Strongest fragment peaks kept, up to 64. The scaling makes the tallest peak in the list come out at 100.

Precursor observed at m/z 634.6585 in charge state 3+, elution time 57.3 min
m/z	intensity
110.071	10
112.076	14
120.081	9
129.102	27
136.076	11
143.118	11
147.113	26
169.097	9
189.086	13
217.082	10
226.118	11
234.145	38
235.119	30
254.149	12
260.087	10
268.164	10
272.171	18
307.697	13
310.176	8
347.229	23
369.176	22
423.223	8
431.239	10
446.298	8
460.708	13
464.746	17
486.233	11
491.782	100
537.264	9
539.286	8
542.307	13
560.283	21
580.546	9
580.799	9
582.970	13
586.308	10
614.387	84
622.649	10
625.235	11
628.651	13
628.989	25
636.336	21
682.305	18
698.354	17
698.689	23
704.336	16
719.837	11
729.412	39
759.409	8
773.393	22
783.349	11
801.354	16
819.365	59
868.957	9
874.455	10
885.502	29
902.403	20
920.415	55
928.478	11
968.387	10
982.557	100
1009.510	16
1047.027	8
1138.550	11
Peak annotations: 147.113 y1 | 234.145 y2 | 347.229 y3 | 446.298 y4 | 614.387 y6 | 307.697 y6++ | 729.412 y7 | 885.502 y8 | 982.557 y9 | 491.782 y9++ | 542.307 y10++ | 235.119 b2 | 431.239 b4 | 560.283 b5 | 704.336 b7 | 819.365 b8 | 920.415 b9 | 460.708 b9++ | 129.102 y1-H2O | 801.354 b8-H2O | 902.403 b9-H2O | 719.837 b14-H2O++ | 628.651 precursor-H2O+++ | 169.097 int. PA | 189.086 int. ES-CO | 217.082 int. ES | 254.149 int. PK(fo) | 260.087 int. SGD | 268.164 int. PAV | 369.176 int. PK(fo)D | 423.223 int. PPVE | 537.264 int. PK(fo)DPA | 636.336 int. PK(fo)DPAV | 110.071 imm(H) | 628.989 precursor-H2O+++ isotope
First choice: HPPVESGDTPK(fo)DPAVISK [0.90]
Modified residues: formylation on K11
Bonds covered: 13 of 17
Protein: DNA (cytosine-5)-methyltransferase 3A (DNMT3A, Q9Y6K1)
Position in protein: 57-74
Neutral mass: 1900.954 Da

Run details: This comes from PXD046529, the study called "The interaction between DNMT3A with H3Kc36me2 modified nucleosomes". Sample organism: Homo sapiens. The sample: material: recombinant DNMT3A1 (1-427) in complex with H3Kc36me2 nucleosomes; treatment: EDC/sulfo-NHS cross-linking; extract: gel bands above DNMT3A1 1-427, tryptic digest. Protease for the digest: trypsin. Instrument: Orbitrap Fusion Lumos.